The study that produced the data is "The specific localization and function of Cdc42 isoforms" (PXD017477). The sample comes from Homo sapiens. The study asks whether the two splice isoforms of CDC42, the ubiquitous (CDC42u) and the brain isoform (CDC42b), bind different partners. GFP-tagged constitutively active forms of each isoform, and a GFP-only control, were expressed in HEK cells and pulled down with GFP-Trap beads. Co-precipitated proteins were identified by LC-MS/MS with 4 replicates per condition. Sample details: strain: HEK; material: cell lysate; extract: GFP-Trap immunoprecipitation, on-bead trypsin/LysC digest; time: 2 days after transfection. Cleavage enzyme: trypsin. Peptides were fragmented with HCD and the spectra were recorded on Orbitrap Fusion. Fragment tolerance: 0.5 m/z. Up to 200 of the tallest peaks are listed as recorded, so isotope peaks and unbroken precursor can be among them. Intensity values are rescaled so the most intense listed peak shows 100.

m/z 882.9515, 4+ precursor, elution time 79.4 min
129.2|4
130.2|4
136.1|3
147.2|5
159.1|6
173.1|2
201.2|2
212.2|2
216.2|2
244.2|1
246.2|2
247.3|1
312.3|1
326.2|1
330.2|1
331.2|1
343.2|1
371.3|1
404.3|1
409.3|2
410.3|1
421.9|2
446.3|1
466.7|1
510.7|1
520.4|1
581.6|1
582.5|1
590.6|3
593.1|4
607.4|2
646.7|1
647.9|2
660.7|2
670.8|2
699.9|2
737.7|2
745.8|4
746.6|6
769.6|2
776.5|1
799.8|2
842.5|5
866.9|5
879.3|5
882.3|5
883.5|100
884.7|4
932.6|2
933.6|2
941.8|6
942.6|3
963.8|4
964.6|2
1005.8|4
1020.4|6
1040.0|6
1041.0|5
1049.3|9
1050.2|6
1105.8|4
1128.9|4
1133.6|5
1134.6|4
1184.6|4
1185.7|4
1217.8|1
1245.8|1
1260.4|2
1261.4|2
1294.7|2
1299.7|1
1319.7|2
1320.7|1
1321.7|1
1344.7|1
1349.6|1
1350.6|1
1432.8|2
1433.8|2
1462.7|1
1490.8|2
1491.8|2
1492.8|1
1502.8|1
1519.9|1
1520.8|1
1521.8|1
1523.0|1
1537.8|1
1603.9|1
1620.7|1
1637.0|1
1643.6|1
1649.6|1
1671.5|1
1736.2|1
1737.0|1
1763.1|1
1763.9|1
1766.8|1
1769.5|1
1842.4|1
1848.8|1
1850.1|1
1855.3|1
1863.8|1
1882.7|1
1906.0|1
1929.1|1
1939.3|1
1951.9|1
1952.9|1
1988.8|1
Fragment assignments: 147.2 y1, 246.2 y2, 409.3 y3, 590.6 y9++, 1294.7 y10, 647.9 y10++, 1490.8 y12, 1603.9 y13, 1766.8 y14, 941.8 y15++, 1005.8 y16++, 670.8 y16+++, 1049.3 y17++, 699.9 y17+++, 1105.8 y18++, 737.7 y18+++, 799.8 y19+++, 866.9 y21+++, 446.3 b4, 769.6 b7, 466.7 b8++, 510.7 b9++, 1133.6 b10, 1319.7 b11, 660.7 b11++, 1432.8 b12, 1519.9 b13, 963.8 b16++, 1020.4 b17++, 129.2 y1-H2O, 776.5 y6-NH3, 1502.8 b13-NH3, 136.1 imm Y, 159.1 imm W, 410.3 y3 isotope, 1134.6 b10 isotope, 1320.7 b11 isotope, 1433.8 b12 isotope
Possible peptides:
1. AMSRPILYSNWLSKDYIPVDQEELRDYVK | firm
Elemental formula: C160H246N40O48S; Monoisotopic mass: 3527.7759 Da; Explained intensity: 33%; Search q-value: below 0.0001